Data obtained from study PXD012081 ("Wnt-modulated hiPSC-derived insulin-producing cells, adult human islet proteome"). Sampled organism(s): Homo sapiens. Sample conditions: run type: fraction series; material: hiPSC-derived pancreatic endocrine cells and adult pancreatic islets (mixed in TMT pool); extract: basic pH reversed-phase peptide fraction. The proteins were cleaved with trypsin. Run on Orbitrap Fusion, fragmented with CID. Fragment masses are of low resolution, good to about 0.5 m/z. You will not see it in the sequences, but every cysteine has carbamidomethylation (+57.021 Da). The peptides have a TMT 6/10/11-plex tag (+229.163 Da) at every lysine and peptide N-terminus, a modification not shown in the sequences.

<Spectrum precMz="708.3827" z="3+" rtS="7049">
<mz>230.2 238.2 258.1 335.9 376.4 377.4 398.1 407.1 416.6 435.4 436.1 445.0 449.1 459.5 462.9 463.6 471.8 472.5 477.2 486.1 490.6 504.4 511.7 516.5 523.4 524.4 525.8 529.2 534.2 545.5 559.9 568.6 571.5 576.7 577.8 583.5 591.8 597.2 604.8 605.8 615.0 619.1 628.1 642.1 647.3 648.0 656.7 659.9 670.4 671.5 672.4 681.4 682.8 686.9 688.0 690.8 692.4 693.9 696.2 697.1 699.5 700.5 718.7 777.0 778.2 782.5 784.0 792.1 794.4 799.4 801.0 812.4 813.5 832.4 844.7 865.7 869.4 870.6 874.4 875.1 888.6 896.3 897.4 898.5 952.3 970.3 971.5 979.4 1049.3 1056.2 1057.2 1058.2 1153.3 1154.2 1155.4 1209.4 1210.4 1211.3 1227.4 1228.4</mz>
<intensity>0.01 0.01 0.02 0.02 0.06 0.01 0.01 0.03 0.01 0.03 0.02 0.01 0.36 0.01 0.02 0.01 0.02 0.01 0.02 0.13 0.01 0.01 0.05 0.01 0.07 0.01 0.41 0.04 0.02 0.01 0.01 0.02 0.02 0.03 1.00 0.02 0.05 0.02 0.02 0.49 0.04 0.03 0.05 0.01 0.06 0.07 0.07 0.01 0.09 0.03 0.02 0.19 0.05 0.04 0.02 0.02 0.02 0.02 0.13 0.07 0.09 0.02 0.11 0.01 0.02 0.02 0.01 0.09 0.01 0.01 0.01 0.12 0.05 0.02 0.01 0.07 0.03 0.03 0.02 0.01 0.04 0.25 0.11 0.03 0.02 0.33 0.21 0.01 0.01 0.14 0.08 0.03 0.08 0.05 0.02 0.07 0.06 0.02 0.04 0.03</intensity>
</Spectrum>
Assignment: VIEQLGTPCPEFM[+15.9949]K, secure
Precursor mass error: +2.6 ppm
Matched intensity: 39%
Bonds covered: 7 of 13
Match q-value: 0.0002
Measured neutral mass: 2122.126 Da
Assigned peaks: 670.4 -> y3 +FM[+15.9949]K, 896.3 -> y5 +PE, 449.1 -> y5++, 1056.2 -> y6 +C, 699.5 -> b4, 812.4 -> b5 +L, 869.4 -> b6 +G, 970.3 -> b7 +T, 486.1 -> b7++, 534.2 -> b8++ +P, 681.4 -> b4-H2O, 525.8 -> b8-H2O++ or b8-NH3++, 718.7 -> b11-H2O++ or b11-NH3++, 671.5 -> y3 isotope, 700.5 -> b4 isotope, 813.5 -> b5 isotope, 897.4 -> y5 isotope, 1057.2 -> y6 isotope